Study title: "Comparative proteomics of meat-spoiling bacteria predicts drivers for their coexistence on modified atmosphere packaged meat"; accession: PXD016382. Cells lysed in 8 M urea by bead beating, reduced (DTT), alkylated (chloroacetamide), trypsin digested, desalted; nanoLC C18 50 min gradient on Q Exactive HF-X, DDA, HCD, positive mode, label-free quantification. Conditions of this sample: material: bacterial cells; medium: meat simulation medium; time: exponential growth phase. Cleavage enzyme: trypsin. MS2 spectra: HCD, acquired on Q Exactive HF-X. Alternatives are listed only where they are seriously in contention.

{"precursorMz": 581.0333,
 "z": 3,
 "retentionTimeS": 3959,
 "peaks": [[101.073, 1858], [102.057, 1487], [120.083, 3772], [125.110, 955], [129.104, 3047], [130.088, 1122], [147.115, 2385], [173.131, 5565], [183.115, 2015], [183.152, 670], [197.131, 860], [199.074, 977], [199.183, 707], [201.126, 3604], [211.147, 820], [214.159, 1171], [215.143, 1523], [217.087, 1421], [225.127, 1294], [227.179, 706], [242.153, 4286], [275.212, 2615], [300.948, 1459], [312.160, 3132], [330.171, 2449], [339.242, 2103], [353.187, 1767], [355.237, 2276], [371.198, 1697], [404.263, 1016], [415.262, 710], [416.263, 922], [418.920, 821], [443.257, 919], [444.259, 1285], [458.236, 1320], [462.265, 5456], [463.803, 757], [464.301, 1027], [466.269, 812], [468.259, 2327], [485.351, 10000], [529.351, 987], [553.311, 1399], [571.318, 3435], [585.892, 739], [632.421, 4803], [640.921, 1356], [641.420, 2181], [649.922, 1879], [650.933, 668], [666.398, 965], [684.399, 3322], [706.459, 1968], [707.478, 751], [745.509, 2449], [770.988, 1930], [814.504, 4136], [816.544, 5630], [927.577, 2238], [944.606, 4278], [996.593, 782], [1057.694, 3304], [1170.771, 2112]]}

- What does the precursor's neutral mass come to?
  From (m/z − 1.00728) × 3 we get 1740.078 Da.

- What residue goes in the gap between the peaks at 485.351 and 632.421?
  Observed difference: 147.070. Matching residue: phenylalanine (F). Residue mass: 147.068.

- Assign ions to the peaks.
  y1+ +K = 147.12; y2+ +K = 275.21; y4+ +PI = 485.35; y5+ +F = 632.42; y6+ +L = 745.51; y7+ +A = 816.54; y8+ +Q = 944.61; y9+ +L = 1057.69; y9++ = 529.35; y10+ +L = 1170.77; y10++ = 585.89; y11++ +Q = 649.92; y12++ +I = 706.46; y13++ +E = 770.99; y14++ +S = 814.50; b2+ +LS = 201.13; b3+ +E = 330.17; b4+ +I = 443.26; b5+ +Q = 571.32; b6+ +L = 684.40; b9+ +LQA = 996.59; y1-H2O+ = 129.10; y1-NH3+ = 130.09; y8-NH3+ = 927.58; b2-H2O+ = 183.12; b3-H2O+ = 312.16; b5-H2O+ = 553.31; b6-H2O+ = 666.40; a2+ = 173.13; a4+ = 415.26; int PI-CO = 183.15; int LL-CO = 199.18; int PI = 211.15; int IQ-CO = 214.16; int LL = 227.18; int IQ = 242.15; int PIK = 339.24; int EIQ-H2O = 353.19; int IQL = 355.24; int EIQ = 371.20; Q immonium = 101.07; E immonium = 102.06; F immonium = 120.08

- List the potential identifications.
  {"LSEIQLLQALFPIKK": "99%"}

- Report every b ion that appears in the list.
  b2, b3, b4, b5, b6 and b9.

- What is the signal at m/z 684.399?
  The peak at m/z 684.399 is b6+: the first 6 residues (LSEIQL), charge 1+.

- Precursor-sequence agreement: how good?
  The calculated value is m/z 581.0256, and the resulting error is +13.3 ppm.

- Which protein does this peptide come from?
  Helix-turn-helix domain-containing protein (MX635_01690, A0AAW8R711, Carnobacterium divergens), residues 44 to 58; the same sequence is also encoded elsewhere (other genes: 1).